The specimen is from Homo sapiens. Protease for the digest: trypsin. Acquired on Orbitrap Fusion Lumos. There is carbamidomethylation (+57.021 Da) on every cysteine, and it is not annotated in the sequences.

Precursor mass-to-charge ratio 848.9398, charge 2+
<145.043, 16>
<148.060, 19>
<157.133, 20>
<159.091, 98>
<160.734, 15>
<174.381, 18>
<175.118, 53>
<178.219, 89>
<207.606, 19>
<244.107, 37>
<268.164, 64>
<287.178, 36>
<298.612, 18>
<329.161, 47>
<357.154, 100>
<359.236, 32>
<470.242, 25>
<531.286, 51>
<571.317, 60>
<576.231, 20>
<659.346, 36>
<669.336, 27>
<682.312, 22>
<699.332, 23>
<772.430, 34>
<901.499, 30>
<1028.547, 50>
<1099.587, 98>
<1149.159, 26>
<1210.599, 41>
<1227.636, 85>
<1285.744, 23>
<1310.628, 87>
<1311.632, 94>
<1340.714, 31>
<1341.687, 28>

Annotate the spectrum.
175.118: y1 +R; 359.236: y3 +AL; 531.286: y5 +GD; 659.346: y6 +Q; 772.430: y7 +L; 1028.547: y9 +QQ; 1099.587: y10 +A; 1227.636: y11 +Q; 1340.714: y12 +I; 357.154: b3 +[Acetyl]-AGW; 470.242: b4 +I; 669.336: b6 +QA; 1210.599: y11-NH3; 329.161: a3; 244.107: internal-GW; 159.091: W immonium

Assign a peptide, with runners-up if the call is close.
1. [Acetyl]-AGWIQAQQLQGDALR	0.99

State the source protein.
Signal transducer and activator of transcription 5A (STAT5A, P42229), residues 2 to 16.

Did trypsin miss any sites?
No.

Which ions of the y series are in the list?
y1, y3, y5, y6, y7, y9, y10, y11 and y12.

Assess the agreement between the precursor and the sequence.
Taking 848.9419 as the calculated m/z, the error equals -2.5 ppm.